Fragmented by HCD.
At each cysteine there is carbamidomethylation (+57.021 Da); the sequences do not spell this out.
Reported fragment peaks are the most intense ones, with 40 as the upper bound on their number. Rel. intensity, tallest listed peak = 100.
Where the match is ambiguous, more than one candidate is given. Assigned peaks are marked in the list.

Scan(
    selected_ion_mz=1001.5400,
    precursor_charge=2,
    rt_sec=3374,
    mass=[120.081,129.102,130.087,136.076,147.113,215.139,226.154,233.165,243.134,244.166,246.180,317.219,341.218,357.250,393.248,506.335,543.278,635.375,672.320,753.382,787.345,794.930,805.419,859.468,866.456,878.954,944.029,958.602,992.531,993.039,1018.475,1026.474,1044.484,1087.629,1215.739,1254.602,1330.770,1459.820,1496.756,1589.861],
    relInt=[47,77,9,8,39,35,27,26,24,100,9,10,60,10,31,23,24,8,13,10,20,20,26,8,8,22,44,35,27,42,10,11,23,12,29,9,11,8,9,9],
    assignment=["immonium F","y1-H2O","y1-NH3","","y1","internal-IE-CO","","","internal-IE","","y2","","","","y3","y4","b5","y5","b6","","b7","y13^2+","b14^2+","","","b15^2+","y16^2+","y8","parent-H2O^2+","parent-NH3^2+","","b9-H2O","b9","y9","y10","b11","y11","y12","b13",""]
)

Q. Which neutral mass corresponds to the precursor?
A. By the relation M = (m/z − 1.00728) × 2, M is 2001.065 Da.

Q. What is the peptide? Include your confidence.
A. N(+0.98)GLKEEDKEPLIELFVK
P(correct): 99%
Lower-ranked matches: none found

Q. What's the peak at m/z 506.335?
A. What appears at m/z 506.335 is y4, namely the last 4 residues (LFVK), charge 1+.

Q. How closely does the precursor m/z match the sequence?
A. Theoretical m/z = 1001.5408, thus error = -0.8 ppm.

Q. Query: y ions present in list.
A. y1, y2, y3, y4, y5, y8, y9, y10, y11, y12, y13 and y16.

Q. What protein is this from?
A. Chloride intracellular channel protein 4 (CLIC4, Q9Y696), residues 8 to 24.